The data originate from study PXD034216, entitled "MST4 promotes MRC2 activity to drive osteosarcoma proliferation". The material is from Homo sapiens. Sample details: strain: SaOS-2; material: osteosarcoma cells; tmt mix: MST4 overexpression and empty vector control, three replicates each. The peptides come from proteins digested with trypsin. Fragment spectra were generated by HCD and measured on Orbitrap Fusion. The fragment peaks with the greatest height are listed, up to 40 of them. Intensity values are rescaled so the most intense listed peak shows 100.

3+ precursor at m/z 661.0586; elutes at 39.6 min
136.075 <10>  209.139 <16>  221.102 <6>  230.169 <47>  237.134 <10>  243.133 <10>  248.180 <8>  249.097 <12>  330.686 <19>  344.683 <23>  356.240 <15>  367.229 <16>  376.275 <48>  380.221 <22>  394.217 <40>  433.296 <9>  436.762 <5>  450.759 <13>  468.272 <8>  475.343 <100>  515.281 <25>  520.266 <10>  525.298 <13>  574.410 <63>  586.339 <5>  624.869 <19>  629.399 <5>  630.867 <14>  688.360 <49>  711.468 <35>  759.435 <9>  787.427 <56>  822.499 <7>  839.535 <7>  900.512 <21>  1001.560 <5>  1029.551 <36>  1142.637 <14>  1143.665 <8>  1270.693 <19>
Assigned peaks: immonium Y at 136.075, internal HV-CO at 209.139, whole tag at 230.169, internal HV at 237.134, internal IE at 243.133, b4²⁺ at 344.683, y4²⁺ at 356.240, b1 at 367.229, y1 at 376.275, b5²⁺ at 394.217, b6²⁺ at 450.759, b2 at 468.272, y2 at 475.343, b7²⁺ at 515.281, b3 at 525.298, y3 at 574.410, b4 at 688.360, y4 at 711.468, a5 at 759.435, b5 at 787.427, y5-NH3 at 822.499, y5 at 839.535, b6 at 900.512, a7 at 1001.560, b7 at 1029.551, b8 at 1142.637, b9 at 1270.693
Candidates:
1. (tmt)-HTGYVIELQHVVK(tmt) (0.99)
Formula: C86[13C]8H151N21[15N]2O23
Calculated mass: 1980.1562 Da
Taxon: Homo sapiens
Measured neutral mass: 1980.154 Da